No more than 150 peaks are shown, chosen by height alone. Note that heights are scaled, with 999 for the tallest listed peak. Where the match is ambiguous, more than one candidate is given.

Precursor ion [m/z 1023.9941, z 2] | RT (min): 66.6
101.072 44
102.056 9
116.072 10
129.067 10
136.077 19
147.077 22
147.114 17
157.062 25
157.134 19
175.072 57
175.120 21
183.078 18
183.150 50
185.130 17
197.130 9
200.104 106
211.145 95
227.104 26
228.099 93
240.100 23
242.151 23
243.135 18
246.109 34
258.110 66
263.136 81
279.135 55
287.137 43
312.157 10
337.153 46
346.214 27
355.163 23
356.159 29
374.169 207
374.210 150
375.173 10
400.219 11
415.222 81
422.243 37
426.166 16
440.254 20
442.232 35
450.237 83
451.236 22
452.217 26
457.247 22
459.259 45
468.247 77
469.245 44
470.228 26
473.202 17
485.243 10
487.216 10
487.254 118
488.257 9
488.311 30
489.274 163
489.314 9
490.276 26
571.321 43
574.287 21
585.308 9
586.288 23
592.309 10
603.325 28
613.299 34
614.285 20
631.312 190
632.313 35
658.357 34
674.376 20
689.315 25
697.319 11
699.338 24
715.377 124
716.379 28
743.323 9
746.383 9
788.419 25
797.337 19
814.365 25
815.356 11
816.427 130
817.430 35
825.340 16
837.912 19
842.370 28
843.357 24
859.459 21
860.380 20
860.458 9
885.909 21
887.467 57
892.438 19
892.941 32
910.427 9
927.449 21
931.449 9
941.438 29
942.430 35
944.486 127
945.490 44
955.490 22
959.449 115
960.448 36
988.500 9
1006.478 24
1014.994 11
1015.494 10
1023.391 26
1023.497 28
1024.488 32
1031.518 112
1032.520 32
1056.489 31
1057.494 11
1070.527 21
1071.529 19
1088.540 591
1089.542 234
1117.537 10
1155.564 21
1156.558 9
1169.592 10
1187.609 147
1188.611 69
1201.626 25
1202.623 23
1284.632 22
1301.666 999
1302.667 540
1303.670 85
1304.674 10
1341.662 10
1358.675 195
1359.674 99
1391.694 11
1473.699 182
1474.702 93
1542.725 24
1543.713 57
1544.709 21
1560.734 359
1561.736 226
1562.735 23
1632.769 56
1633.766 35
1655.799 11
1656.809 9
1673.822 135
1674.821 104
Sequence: SSAQLSDGNVGSGATGSRPEGL (almost certain)
Modified residues: none
Calculated monoisotopic mass: 2045.9614 Da
Explained intensity: 56%
Cleavages seen: 16 of 21
Source protein: Zinc finger protein 185 (ZNF185, O15231)
Residues: 341-362
Species: Homo sapiens
Precursor neutral mass: 2045.974 Da
Residues the ladder does not order: G8-N9, P19-L22
Fragment annotation:
* 101.072 = imm(Q)
* 102.056 = imm(E)
* 129.067 = internal GA
* 147.077 = a2
* 157.062 = b2-H2O
* 175.072 = b2
* 200.104 = internal AQ
* 227.104 = internal PE
* 228.099 = b3-H2O
* 242.151 = internal QL
* 246.109 = b3
* 287.137 = internal SAQ
* 356.159 = b4-H2O
* 374.169 = b4
* 375.173 = b4 M+1
* 400.219 = internal SAQL
* 415.222 = y4
* 459.259 = a5
* 469.245 = b5-H2O
* 470.228 = b5-NH3
* 487.254 = b5
* 488.257 = b5 M+1
* 571.321 = y5
* 574.287 = b6
* 585.308 = y13-H2O++
* 658.357 = y6
* 689.315 = b7
* 715.377 = y7
* 716.379 = y7 M+1
* 816.427 = y8
* 817.430 = y8 M+1
* 842.370 = b9-H2O
* 843.357 = b9-NH3
* 860.380 = b9
* 887.467 = y9
* 892.438 = y19-H2O++
* 892.941 = y19-H2O++ M+1
* 931.449 = a10
* 941.438 = b10-H2O
* 942.430 = b10-NH3
* 944.486 = y10
* 945.490 = y10 M+1
* 959.449 = b10
* 960.448 = b10 M+1
* 1014.994 = parent-H2O++
* 1015.494 = parent-H2O++ M+1
* 1031.518 = y11
* 1032.520 = y11 M+1
* 1070.527 = y12-H2O
* 1071.529 = y12-H2O M+1
* 1088.540 = y12
* 1089.542 = y12 M+1
* 1169.592 = y13-H2O
* 1187.609 = y13
* 1188.611 = y13 M+1
* 1284.632 = y14-NH3
* 1358.675 = y15
* 1359.674 = y15 M+1
* 1473.699 = y16
* 1474.702 = y16 M+1
* 1542.725 = y17-H2O
* 1543.713 = y17-NH3
* 1544.709 = y17-NH3 M+1
* 1560.734 = y17
* 1561.736 = y17 M+1
* 1562.735 = y17 M+2
* 1632.769 = b18
* 1633.766 = b18 M+1
* 1655.799 = y18-H2O
* 1656.809 = y18-H2O M+1
* 1673.822 = y18
* 1674.821 = y18 M+1

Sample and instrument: Species sampled: Homo sapiens. Conditions of this sample: material: saliva; clinical group: healthy; fraction: 8. Fragmentation type: HCD.